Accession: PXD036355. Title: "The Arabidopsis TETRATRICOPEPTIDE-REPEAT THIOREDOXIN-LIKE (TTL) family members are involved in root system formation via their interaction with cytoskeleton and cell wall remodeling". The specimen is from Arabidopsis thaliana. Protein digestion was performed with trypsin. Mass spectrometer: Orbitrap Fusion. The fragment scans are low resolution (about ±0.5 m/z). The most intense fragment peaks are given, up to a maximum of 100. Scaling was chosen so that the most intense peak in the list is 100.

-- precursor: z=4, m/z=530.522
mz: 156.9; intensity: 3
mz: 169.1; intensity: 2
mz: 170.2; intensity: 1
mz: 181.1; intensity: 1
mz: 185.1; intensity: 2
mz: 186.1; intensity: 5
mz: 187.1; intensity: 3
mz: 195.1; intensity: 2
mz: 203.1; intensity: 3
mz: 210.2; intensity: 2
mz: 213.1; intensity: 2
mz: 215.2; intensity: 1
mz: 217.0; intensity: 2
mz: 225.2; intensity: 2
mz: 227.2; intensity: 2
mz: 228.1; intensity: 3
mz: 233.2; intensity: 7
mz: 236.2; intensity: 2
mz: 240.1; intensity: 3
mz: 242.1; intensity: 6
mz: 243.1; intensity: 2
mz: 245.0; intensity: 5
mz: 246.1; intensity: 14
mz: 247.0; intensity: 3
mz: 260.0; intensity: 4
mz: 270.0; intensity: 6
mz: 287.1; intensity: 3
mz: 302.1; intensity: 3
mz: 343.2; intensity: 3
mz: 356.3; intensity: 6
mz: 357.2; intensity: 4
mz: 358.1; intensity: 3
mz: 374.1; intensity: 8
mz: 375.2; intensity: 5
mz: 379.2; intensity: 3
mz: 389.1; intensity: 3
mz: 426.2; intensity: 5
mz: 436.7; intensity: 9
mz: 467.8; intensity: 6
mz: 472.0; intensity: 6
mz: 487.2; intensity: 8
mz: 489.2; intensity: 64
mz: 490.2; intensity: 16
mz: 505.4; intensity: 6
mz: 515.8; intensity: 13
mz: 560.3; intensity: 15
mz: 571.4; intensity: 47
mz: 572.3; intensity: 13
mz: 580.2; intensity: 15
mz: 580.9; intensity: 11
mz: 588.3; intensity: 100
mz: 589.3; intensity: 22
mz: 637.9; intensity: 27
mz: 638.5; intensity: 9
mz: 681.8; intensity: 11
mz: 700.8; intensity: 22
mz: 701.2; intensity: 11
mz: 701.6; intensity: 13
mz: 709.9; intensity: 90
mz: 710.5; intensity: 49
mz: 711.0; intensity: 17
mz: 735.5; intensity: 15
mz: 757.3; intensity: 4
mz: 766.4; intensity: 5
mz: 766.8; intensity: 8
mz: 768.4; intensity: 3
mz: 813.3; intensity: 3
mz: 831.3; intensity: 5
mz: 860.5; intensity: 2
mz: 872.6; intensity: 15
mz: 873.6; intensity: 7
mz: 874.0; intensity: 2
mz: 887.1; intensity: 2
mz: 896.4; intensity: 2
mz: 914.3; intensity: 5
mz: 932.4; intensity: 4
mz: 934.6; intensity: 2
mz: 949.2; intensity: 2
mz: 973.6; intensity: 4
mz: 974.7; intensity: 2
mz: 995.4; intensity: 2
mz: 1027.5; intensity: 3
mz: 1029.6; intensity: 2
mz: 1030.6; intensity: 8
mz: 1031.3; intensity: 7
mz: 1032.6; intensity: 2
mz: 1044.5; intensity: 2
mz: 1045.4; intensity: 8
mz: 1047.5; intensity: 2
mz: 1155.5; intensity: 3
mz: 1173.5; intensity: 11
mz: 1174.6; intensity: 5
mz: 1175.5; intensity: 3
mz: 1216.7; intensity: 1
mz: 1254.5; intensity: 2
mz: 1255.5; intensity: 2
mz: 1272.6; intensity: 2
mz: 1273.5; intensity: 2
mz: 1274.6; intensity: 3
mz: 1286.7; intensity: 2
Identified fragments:
ion	m/z
y2 +VK	246.1
y6	735.5
y7 +H	872.6
y7²⁺	436.7
y8 +T	973.6
y9 +G	1030.6
y9²⁺	515.8
y10²⁺ +E	580.2
y11 +D	1274.6
y11²⁺	637.9
y12²⁺ +S	681.8
y13²⁺ +G	709.9
b1 +[Carbamidomethyl]-K	186.1
b2 +T	287.1
b4 +SD	489.2
b6 +VI	701.2
y13-H2O²⁺	700.8
a5	560.3
y5 or b5	588.3
b14²⁺ or y14²⁺	766.8
b4 isotope	490.2
y8 isotope	974.7
Possible sequences:
#1 [Carbamidomethyl]-KTSDVIGSDEGTHFTLQVK (confidence 65%)
#2 K[Carbamidomethyl]TSDVIGSDEGTHFTLQVK (confidence 25%)
Localization is not certain.
Neutral mass: 2118.059 Da